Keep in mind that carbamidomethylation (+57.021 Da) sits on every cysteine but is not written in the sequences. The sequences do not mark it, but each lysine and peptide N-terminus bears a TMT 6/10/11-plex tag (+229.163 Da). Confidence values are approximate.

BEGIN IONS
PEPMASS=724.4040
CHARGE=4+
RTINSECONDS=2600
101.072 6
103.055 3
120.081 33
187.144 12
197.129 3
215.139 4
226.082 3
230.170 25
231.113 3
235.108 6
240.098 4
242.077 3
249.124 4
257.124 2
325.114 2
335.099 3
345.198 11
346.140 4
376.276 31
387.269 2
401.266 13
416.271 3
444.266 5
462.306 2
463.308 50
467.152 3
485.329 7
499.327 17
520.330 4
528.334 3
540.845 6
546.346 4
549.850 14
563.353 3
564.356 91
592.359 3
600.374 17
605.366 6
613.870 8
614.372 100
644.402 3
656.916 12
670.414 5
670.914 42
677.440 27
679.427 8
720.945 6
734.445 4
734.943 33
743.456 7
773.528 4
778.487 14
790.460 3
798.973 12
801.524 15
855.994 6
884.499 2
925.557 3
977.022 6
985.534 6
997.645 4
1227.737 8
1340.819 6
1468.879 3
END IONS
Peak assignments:
  376.276 y1
  463.308 y2
  564.356 y3
  677.440 y4
  778.487 y5
  925.557 y6
  345.198 b1
  444.266 b2
  801.524 b3
  401.266 b3^2
  997.645 b5
  499.327 b5^2
  549.850 b6^2
  1227.737 b7
  614.372 b7^2
  1340.819 b8
  670.914 b8^2
  1468.879 b9
  734.943 b9^2
  798.973 b10^2
  855.994 b11^2
  884.499 b12^2
  985.534 b14^2
  546.346 y3-H2O
  540.845 b6-H2O^2
  605.366 b7-H2O^2
  790.460 b10-NH3^2
  977.022 b14-NH3^2
  416.271 a2
  773.528 a3
  187.144 int(TI-CO)
  197.129 int(PV)
  215.139 int(TI)
  231.113 int(FT-H2O)
  249.124 int(FT)
  257.124 int(QQ)
  101.072 immonium Q
  120.081 immonium F
  230.170 tag ion
Suggested sequence: DVKPVTEIQQNGSDFTITSK
Certainty: 99%
Modifications: only the fixed ones
Elemental formula: C119[13C]12H215N28[15N]3O41
Calculated mass: 2893.6005 Da
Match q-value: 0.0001
Observed mass: 2893.587 Da
Stretches of unproven order: P4-V5, S13-D14

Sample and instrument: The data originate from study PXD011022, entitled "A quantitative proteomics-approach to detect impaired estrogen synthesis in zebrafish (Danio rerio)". Material from Danio rerio was analysed. Experimental condition: material: liver; time: 21 days exposure. The proteins were cleaved with trypsin. The instrument was Q Exactive.